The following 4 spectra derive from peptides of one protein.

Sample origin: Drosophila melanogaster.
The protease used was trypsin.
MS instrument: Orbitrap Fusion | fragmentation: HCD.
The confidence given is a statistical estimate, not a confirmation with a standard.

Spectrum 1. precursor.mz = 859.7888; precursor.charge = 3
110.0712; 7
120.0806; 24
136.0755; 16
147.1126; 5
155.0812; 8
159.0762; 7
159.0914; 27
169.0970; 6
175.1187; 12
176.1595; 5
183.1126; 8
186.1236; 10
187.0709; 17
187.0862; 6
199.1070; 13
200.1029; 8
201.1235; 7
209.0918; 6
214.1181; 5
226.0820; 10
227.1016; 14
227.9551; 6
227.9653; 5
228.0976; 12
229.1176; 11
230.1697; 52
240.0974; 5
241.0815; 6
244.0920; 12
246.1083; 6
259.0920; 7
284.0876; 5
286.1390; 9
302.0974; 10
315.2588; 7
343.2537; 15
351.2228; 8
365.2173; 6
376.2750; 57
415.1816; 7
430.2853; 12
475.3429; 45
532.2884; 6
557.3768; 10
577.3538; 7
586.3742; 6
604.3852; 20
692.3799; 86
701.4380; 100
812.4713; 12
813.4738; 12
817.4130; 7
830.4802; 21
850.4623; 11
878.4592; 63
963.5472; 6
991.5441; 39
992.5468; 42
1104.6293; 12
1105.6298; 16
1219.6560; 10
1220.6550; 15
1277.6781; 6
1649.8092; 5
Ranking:
#1 (+229.16)-LSFDWILDGEENVEPEVK(+229.16) (very strong)
Annotated peaks:
imm. F 120.0806
internal GE-CO 159.0762
imm. W 159.0914
internal NV-CO 186.1236
internal GE 187.0709
internal EP-CO 199.1070
internal LD-CO 201.1235
internal EP-H2O 209.0918
internal NV 214.1181
internal EN-H2O 226.0820
internal EP 227.1016
internal LD 229.1176
intact tag 230.1697
internal EE-H2O 241.0815
internal EN 244.0920
internal EE 259.0920
internal DGE-H2O 284.0876
internal LDG 286.1390
internal DGE 302.0974
a1 315.2588
b1 343.2537
y4^2 351.2228
y1 376.2750
internal LDGE 415.1816
b2 430.2853
y2 475.3429
b3 577.3538
y3-H2O 586.3742
y3 604.3852
b4 692.3799
y4 701.4380
y5-H2O 812.4713
y5-H2O iso1 813.4738
y5 830.4802
a5 850.4623
b5 878.4592
a6 963.5472
b6 991.5441
b6 iso1 992.5468
b7 1104.6293
b8 1219.6560
b8 iso1 1220.6550

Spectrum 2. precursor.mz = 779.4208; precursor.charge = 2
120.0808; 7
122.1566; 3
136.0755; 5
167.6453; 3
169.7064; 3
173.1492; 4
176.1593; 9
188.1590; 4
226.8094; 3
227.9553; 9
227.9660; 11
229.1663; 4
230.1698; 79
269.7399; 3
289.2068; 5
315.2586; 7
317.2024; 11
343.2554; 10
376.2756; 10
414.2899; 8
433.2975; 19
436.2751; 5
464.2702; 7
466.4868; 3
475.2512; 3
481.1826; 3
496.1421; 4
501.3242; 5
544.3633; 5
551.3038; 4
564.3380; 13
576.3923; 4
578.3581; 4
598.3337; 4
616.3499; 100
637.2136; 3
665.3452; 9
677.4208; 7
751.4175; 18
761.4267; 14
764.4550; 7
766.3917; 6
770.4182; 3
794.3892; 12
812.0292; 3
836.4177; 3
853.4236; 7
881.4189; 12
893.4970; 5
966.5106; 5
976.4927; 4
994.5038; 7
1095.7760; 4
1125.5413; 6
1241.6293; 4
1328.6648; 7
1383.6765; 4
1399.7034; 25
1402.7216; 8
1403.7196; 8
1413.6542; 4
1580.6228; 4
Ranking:
#1 (+229.16)-SFSNESLMGK(+229.16) (very strong)
Annotated peaks:
imm. F 120.0808
intact tag 230.1698
a1 289.2068
b1 317.2024
y1 376.2756
y2 433.2975
a2 436.2751
b2 464.2702
b3 551.3038
y3 564.3380
b4 665.3452
y4 677.4208
y5 764.4550
a5 766.3917
prec-H2O^2 770.4182
b5 794.3892
a6 853.4236
b6 881.4189
y6 893.4970
a7 966.5106
b7-H2O 976.4927
b7 994.5038
b8 1125.5413
y9 1241.6293

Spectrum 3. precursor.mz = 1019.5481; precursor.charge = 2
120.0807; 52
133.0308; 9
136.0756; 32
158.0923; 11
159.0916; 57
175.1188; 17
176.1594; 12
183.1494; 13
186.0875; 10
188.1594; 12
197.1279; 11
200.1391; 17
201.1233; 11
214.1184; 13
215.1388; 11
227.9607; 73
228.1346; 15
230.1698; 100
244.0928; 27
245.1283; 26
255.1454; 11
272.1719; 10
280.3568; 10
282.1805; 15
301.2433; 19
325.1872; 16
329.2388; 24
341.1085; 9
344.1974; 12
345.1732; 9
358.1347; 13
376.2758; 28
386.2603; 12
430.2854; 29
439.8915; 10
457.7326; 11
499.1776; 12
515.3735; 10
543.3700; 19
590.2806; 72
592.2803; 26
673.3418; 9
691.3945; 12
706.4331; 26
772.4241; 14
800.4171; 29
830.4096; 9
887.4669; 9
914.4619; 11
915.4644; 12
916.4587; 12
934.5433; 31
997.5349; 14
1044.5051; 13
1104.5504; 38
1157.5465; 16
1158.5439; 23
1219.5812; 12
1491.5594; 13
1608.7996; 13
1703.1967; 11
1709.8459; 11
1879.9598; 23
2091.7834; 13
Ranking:
#1 (+229.16)-VTLYLDWLEMATTPR (very strong)
Annotated peaks:
imm. Y 136.0756
y1-NH3 158.0923
imm. W 159.0916
y1 175.1188
intact tag 230.1698
y2-NH3 255.1454
y2 272.1719
a1 301.2433
b1 329.2388
b2 430.2854
a3 515.3735
b3 543.3700
b4 706.4331
b6 934.5433
y9 1104.5504
y10 1219.5812
y13 1608.7996
y14 1709.8459

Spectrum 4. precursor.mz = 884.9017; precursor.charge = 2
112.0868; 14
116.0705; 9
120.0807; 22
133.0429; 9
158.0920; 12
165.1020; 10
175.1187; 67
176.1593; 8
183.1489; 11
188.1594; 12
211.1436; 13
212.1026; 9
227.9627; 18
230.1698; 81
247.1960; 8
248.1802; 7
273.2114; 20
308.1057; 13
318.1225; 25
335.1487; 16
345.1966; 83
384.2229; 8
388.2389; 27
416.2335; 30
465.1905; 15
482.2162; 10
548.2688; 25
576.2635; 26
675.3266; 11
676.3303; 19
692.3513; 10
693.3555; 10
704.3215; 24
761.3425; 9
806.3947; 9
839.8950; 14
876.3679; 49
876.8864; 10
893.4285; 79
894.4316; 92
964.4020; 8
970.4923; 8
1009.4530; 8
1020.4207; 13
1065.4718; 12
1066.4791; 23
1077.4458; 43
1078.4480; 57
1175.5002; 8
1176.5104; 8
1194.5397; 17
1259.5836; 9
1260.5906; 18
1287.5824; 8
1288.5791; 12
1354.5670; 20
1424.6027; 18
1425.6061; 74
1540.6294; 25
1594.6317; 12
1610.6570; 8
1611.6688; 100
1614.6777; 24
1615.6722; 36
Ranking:
#1 (+229.16)-DAC(+57.02)QGDSGGPLFC(+57.02)R (very strong)
Annotated peaks:
imm. R-NH3 112.0868
imm. F 120.0807
imm. C(cam) 133.0429
y1-NH3 158.0920
y1 175.1187
internal PL-CO 183.1489
internal PL 211.1436
internal GGP 212.1026
intact tag 230.1698
internal FC(+57.02) 308.1057
y2-NH3 318.1225
y2 335.1487
b1 345.1966
a2 388.2389
b2 416.2335
y3-NH3 465.1905
y3 482.2162
a3 548.2688
b3 576.2635
y5-NH3 675.3266
a4 676.3303
y5 692.3513
b4 704.3215
b5 761.3425
y7 806.3947
b6 876.3679
y8 893.4285
b8 1020.4207
y10 1065.4718
b9 1077.4458
b9 iso1 1078.4480
y11-NH3 1176.5104
a11 1259.5836
b11 1287.5824
b11 iso1 1288.5791
y13 1424.6027

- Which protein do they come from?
  Serine protease ndl (ndl, P98159).